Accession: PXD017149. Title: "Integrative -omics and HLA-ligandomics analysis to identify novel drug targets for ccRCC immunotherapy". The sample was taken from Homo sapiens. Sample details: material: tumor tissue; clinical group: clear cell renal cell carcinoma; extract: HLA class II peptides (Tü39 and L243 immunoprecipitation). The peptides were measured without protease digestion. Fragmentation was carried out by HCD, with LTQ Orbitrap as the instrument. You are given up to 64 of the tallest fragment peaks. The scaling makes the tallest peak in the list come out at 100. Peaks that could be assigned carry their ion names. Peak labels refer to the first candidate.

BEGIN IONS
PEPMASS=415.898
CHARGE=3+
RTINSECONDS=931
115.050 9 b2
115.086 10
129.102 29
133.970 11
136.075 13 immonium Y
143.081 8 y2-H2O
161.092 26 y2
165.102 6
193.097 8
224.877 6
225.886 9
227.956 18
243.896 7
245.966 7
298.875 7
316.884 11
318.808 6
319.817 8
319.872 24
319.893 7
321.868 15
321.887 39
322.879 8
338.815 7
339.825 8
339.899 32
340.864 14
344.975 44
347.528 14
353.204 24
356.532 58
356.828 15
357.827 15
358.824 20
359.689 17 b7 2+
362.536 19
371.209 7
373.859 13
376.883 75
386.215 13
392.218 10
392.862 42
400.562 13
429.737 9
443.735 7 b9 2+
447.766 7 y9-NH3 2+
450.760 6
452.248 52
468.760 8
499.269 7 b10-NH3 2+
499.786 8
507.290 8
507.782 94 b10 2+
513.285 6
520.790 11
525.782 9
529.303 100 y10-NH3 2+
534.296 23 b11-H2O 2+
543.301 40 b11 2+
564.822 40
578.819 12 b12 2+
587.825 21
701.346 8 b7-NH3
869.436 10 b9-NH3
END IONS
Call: GGGYRARPAKAAA
Estimated confidence: near certain
PTMs: none | Protein match: Fibrinogen beta chain (FGB, P02675) | Organism: Homo sapiens | Precursor neutral mass: 1244.672 Da | Order not shown by the fragments: G3-R7, P8-A9